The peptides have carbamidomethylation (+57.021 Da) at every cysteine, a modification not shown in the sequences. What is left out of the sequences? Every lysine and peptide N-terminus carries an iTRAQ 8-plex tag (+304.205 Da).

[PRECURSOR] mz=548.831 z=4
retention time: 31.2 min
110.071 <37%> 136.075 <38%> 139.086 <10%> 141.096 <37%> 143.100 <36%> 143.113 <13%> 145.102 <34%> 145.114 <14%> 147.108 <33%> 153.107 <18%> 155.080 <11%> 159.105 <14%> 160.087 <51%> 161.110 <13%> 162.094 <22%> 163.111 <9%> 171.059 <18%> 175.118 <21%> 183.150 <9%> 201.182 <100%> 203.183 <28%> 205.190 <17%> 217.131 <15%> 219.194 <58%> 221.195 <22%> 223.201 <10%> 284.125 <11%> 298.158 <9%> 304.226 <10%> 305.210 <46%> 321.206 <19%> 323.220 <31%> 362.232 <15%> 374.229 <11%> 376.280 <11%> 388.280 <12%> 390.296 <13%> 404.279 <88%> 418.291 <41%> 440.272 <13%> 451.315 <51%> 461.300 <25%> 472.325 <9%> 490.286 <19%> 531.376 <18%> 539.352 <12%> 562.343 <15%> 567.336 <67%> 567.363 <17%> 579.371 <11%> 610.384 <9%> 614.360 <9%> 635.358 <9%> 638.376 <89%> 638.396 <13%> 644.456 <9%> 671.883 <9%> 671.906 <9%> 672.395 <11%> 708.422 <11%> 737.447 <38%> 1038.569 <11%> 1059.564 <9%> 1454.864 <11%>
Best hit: VYAVLSDKEQK
Assignment confidence: 0.99
Not ruled out: none
Modifications: only the fixed ones
Cleavages seen: 8 of 10
Source protein: DnaJ homolog subfamily C member 9 (Dnajc9, Q91WN1)
Position in protein: 65-75
Taxon: Mus musculus
Marked peaks:
451.315 → y1
579.371 → y2
708.422 → y3
671.883 → y6^2+
404.279 → b1
567.336 → b2
638.376 → b3
737.447 → b4
562.343 → y2-NH3
376.280 → a1
539.352 → a2
610.384 → a3
635.358 → int. SDK
136.075 → immonium Y
305.210 → tag ion

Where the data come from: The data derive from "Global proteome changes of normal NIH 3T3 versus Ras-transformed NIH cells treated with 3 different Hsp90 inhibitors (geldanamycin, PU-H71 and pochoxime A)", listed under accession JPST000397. Species of origin: Mus musculus. An isogenic pair of normal and Ras-transformed NIH-3T3 mouse fibroblasts was used to test how three chemically different Hsp90 inhibitors (geldanamycin, PU-H71, pochoxime A) change the proteome, and whether transformed cells are more sensitive. Cells were treated at IC25 doses or with DMSO for 24 h, and the eight conditions were multiplexed with iTRAQ 8-plex in three biological experiments, each fractionated before LC-MS/MS. Conditions of this sample: material: cultured fibroblast cells; time: 24 h treatment; medium: DMEM with 10% fetal bovine serum; mixed in run: normal NIH-3T3 and Ras-transformed NIH-3T3 cells treated with vehicle (DMSO), geldanamycin, PU-H71 or pochoxime A. Proteolysis: trypsin. The peptides were measured on TripleTOF 5600.